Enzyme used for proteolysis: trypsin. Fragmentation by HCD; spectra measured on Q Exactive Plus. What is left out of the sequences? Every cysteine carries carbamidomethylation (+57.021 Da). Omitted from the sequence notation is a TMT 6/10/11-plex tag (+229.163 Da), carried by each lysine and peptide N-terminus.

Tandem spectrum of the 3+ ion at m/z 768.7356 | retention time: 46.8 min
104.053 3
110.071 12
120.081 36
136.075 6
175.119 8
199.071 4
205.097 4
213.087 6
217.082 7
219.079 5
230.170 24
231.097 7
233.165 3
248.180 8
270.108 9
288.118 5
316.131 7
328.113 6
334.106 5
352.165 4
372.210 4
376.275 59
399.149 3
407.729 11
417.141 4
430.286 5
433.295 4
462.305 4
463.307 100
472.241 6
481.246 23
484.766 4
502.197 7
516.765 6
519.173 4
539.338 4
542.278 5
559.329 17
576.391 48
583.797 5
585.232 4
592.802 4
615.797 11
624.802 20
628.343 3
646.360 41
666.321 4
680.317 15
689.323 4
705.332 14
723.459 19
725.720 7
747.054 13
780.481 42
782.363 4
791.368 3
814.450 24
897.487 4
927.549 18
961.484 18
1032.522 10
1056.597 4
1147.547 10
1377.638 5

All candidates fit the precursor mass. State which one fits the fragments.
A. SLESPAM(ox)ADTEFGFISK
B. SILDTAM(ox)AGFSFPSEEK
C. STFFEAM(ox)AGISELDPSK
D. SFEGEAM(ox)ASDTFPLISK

It's A: SLESPAM(ox)ADTEFGFISK. Ion matches (b and y): 15 for A, 2 for B, 3 for C and 3 for D.

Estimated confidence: almost certain, 99%
Peak annotations: immonium M = 104.053; immonium F = 120.081; internal-ES-18 = 199.071; internal-FG = 205.097; internal-TE-18 = 213.087; internal-ES = 217.082; internal-AM(ox) = 219.079; tag ion = 230.170; internal-TE = 231.097; internal-ADT-18 = 270.108; internal-ADT = 288.118; internal-PAM(ox) = 316.131; internal-M(ox)AD = 334.106; internal-FGF = 352.165; y1 = 376.275; b2 = 430.286; y2 = 463.307; internal-PAM(ox)AD = 502.197; b3 = 559.329; y3 = 576.391; b4 = 646.360; y4 = 723.459; y5 = 780.481; b6 = 814.450; b7-64 = 897.487; y6 = 927.549; b7 = 961.484; b8 = 1032.522; y7 = 1056.597; b9 = 1147.547; b11 = 1377.638